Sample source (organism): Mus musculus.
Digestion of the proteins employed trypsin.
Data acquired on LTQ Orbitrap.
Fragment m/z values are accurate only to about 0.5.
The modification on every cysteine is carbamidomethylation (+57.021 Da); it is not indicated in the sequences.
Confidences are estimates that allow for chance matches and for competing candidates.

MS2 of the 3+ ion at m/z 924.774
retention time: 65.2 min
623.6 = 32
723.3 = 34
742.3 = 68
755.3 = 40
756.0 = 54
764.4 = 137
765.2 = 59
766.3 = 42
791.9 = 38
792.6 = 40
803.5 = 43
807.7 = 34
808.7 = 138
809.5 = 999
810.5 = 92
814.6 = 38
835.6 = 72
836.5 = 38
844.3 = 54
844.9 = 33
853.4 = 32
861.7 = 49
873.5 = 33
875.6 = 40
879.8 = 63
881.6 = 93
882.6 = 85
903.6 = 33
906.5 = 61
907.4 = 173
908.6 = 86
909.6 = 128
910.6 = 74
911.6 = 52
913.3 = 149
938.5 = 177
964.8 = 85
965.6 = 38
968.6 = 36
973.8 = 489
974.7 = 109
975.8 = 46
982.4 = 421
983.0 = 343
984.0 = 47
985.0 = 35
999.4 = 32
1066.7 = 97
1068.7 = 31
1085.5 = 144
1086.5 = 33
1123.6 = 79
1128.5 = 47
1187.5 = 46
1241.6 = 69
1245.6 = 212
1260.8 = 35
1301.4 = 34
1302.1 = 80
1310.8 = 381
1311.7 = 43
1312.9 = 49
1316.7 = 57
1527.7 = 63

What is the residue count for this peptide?
24 amino acid residues.

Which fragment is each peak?
- 809.5: y7
- 938.5: y8
- 1085.5: y9
- 1245.6: y10
- 1316.7: y11
- 742.3: b6
- 1128.5: b10
- 1241.6: b11
- 1527.7: b14
- 764.4: b14(2+)
- 982.4: b17(2+)
- 1066.7: b19(2+)
- 1123.6: b20(2+)
- 1187.5: b21(2+)
- 1310.8: b23(2+)
- 810.5: y7 M+1
- 1086.5: y9 M+1

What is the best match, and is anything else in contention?
AYHEQLSVAEITNACFEPANQM[Oxidation]VK[Label:13C(6)] (99%)

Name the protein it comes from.
Tubulin alpha-1A chain (Tuba1a, P68369), residues 281 to 304 (shared; other genes: 4).

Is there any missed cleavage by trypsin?
No.

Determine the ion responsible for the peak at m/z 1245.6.
That peak, m/z 1245.6, is y10: the last 10 residues (CFEPANQMVK), charge 1+.

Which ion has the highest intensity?
The signal at m/z 809.5 is annotated y7: the last 7 residues (PANQMVK), charge 1+.